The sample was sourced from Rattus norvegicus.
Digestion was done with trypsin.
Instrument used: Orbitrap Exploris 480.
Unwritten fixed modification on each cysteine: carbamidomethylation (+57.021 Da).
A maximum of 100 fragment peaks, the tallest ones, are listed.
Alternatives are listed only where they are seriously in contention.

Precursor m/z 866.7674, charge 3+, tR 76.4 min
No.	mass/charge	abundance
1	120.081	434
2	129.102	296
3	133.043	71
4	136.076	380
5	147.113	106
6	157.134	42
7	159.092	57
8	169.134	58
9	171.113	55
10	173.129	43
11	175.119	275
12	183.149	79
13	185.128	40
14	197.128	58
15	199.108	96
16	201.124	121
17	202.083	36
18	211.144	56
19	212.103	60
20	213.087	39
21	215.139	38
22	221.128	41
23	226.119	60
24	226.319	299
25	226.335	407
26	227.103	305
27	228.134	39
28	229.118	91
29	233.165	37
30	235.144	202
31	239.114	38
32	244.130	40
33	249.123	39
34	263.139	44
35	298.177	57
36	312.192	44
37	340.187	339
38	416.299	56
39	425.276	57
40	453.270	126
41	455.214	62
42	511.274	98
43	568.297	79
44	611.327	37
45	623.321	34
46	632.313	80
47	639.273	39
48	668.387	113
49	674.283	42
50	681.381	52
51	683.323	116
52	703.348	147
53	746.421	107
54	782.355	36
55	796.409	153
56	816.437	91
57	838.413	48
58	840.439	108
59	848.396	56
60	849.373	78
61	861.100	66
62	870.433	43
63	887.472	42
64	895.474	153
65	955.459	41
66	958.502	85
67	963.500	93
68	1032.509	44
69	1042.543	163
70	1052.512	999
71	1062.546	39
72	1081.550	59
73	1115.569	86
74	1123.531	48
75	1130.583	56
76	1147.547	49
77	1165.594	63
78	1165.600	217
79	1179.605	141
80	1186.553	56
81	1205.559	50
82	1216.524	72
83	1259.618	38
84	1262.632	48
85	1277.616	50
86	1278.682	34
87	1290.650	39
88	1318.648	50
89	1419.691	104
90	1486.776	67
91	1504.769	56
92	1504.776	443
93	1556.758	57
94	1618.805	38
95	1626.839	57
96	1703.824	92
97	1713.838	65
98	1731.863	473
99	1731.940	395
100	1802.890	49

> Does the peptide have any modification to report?
Negative.

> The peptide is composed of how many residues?
Its length is 23 residues.

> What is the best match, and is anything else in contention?
RFTVELPDCSLTHFVLGDAAGHR
Confidence in the match: confident

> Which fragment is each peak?
120.081 = immonium F, 133.043 = immonium C(cam), 175.119 = y1, 340.187 = int(ELP), 455.214 = int(ELPD), 511.274 = y5, 632.313 = y12-NH3++, 674.283 = int(PDCSLT), 683.323 = y7, 746.421 = b6, 796.409 = y8, 861.100 = parent-NH3+++, 895.474 = y9, 958.502 = b8, 1042.543 = y10, 1179.605 = y11, 1205.559 = b10, 1262.632 = y12-H2O, 1290.650 = a11, 1318.648 = b11, 1419.691 = b12, 1556.758 = b13, 1703.824 = b14, 1802.890 = b15

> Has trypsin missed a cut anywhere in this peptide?
1 found, after R1.

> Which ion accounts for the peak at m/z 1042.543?
m/z 1042.543 is identified as y10, representing the last 10 residues (FVLGDAAGHR), charge 1+.

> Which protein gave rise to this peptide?
UMP-CMP kinase 2, mitochondrial (Cmpk2, D3ZC63), residues 36 to 58.